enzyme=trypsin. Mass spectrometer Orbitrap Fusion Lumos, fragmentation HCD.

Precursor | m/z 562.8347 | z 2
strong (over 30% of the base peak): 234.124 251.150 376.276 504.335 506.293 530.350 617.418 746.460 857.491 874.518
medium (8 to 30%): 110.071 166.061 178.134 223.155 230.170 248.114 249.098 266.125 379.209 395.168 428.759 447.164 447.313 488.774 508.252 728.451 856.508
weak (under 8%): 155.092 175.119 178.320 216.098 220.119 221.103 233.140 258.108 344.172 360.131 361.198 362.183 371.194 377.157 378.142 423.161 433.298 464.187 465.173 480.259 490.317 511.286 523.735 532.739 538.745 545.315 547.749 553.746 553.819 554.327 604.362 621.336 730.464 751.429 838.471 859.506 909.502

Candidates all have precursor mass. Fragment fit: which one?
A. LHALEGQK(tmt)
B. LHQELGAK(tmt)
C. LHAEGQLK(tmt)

Candidate B. Matched ions (b and y): 6 for A, 11 for B and 6 for C.

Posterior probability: 99%
Marked peaks: 110.071: immonium H, 223.155: a2, 230.170: whole tag, 233.140: b2-H2O, 251.150: b2, 258.108: int QE, 266.125: int HQ, 361.198: b3-H2O, 362.183: b3-NH3, 371.194: int QEL, 376.276: y1, 377.157: int HQE-H2O, 379.209: b3, 395.168: int HQE, 428.759: y6-H2O^2, 447.313: y2, 480.259: a4, 504.335: y3, 506.293: y7^2, 508.252: b4, 554.327: precursor-NH3^2, 617.418: y4, 621.336: b5, 728.451: y5-H2O, 746.460: y5, 856.508: y6-H2O, 857.491: y6-NH3, 874.518: y6